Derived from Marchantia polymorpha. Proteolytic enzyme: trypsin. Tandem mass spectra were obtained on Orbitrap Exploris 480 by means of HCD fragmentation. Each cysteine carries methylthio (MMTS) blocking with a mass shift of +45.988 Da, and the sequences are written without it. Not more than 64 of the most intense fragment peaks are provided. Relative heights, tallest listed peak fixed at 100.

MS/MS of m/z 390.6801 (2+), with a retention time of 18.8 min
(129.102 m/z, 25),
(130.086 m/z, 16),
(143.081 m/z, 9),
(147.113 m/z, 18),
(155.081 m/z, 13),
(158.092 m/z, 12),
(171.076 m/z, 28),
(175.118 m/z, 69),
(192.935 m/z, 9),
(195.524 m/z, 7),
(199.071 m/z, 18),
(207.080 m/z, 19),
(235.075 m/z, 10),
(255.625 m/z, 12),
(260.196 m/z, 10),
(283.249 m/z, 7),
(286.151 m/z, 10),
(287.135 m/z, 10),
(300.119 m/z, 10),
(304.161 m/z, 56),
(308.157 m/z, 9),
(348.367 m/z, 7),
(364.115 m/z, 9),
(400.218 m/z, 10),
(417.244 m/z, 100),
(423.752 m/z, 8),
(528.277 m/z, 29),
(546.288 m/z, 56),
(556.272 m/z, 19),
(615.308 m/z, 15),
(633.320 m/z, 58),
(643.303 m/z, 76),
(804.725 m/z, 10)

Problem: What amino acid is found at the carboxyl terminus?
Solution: Residue: lysine (K).

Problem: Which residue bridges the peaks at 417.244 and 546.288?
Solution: It works out to 129.044, which fits glutamate (E) (residue mass 129.043).

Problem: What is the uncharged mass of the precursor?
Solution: It is 779.346 Da, since (m/z − 1.00728) × 2 gives that value.

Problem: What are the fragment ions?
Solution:
m/z 147.113: y1
m/z 417.244: y4
m/z 546.288: y5
m/z 633.320: y6
m/z 235.075: b2
m/z 364.115: b3
m/z 129.102: y1-H2O
m/z 130.086: y1-NH3
m/z 400.218: y4-NH3
m/z 528.277: y5-H2O
m/z 615.308: y6-H2O
m/z 308.157: y6-H2O 2+
m/z 171.076: b2-CH4SO
m/z 300.119: b3-CH4SO
m/z 207.080: a2

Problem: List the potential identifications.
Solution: M(ox)SEAQAK
Conf.: very high, 98%
Next best: -